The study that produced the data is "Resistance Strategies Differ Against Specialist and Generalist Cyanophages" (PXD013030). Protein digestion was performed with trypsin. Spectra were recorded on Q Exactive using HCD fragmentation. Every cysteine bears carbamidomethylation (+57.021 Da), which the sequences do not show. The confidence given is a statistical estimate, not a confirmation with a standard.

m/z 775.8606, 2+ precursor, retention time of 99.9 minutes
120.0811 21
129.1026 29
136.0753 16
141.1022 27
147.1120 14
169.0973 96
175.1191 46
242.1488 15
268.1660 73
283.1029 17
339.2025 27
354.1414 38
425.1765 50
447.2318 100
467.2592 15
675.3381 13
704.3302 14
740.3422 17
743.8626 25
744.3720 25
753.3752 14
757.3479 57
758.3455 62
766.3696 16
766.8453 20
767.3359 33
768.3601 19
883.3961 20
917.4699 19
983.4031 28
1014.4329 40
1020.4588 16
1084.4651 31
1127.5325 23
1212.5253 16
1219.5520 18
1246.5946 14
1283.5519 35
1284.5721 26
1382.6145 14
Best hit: PAVAQTSEWADM[+15.9949]TK (prob. 0.80); else PAVAQTSEW[+15.9949]ADMTK (prob. 0.20)
Observed mass: 1549.707 Da
Peak identities under the best match:
mz,ion
169.10,b2
268.17,b3
1283.55,y11
767.34,y6
1084.47,y9
129.10,y1-H2O
983.40,y8
141.10,a2
339.20,b4
743.86,precursor-CH4SO 2+
766.85,precursor-H2O 2+
1219.55,y11-CH4SO
1212.53,y10
1020.46,y9-CH4SO
766.37,b8-H2O
467.26,b5
242.15,int. AVA
147.11,y1
1382.61,y12